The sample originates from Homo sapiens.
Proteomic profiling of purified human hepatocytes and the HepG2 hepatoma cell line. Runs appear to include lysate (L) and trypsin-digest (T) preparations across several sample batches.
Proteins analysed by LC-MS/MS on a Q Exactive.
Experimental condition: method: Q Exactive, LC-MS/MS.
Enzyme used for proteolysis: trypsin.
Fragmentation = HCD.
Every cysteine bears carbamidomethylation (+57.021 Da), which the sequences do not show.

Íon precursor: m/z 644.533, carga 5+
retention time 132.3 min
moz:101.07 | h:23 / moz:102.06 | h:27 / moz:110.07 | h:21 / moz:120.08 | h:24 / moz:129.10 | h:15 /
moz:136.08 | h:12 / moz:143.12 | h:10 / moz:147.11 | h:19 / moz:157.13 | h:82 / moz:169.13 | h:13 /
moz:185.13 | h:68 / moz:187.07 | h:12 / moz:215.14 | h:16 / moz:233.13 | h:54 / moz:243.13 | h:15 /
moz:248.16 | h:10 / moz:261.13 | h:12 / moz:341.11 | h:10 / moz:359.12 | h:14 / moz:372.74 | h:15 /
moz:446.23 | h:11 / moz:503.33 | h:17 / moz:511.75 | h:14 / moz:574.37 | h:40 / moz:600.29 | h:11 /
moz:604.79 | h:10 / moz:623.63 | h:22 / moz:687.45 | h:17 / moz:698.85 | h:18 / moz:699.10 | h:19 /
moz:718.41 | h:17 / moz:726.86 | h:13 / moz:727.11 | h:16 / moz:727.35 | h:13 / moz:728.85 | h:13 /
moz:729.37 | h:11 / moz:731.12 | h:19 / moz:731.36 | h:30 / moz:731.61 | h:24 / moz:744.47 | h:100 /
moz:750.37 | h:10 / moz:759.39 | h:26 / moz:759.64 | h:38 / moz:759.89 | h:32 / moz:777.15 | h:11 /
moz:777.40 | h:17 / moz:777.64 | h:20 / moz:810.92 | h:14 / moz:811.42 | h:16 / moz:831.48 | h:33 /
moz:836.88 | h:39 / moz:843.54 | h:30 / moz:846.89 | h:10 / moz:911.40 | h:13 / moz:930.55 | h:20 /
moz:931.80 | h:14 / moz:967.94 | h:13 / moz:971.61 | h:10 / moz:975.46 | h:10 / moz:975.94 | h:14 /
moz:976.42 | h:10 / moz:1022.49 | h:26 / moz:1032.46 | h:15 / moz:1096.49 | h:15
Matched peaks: 147.11 y(1) +K; 503.33 y(4) +IRS; 574.37 y(5) +A; 687.45 y(6) +L; 744.47 y(7) +G; 372.74 y(7)(2+); 843.54 y(8) +V; 971.61 y(9) +Q; 810.92 y(14)(2+); 185.13 b(2) +LA; 129.10 y(1)-18; 157.13 a(2); 101.07 immonium Q; 102.06 immonium E; 110.07 immonium H; 120.08 immonium F; 136.08 immonium Y; 811.42 y(14)(2+) 13C
Proposed peptides:
#1 LAIEAGFHHIDSAHVYNNEEQVGLAIRSK | 90%
Chemical formula: C142H220N42O44; Calculated monoisotopic mass: 3217.6269 Da; Explained intensity: 40%; Backbone bonds with an ion: 9 of 28; Organism: Homo sapiens; Observed mass: 3217.629 Da; Order taken from the database: L1-A2, I3-V15, Y16-E20, I26-S28